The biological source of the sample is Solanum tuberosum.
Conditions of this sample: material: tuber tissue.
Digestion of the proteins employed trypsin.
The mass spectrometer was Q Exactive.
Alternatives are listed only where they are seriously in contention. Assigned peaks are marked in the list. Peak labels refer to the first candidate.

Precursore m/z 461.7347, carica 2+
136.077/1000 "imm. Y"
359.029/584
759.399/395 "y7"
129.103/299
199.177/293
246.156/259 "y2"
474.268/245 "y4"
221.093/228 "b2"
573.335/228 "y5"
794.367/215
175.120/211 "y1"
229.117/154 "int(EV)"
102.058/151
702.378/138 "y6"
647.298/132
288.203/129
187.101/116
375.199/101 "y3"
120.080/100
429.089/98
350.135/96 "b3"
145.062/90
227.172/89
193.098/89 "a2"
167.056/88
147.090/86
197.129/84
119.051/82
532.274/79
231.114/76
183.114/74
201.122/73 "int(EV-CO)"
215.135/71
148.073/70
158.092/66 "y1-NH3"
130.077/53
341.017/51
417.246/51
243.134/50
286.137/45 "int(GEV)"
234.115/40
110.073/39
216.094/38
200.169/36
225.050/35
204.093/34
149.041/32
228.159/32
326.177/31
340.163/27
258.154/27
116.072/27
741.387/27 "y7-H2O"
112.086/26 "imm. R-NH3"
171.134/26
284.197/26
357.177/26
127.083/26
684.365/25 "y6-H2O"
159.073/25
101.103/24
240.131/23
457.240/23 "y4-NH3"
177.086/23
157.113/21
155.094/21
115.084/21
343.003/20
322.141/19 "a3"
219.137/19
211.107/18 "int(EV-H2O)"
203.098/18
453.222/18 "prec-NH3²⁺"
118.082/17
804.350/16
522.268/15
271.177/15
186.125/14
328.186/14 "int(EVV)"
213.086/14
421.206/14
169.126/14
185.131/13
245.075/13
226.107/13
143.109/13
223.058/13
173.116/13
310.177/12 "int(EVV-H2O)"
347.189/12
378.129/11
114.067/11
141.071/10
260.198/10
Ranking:
1. YGEVVEAR	99%
PTMs: none; Bond coverage: 7 of 7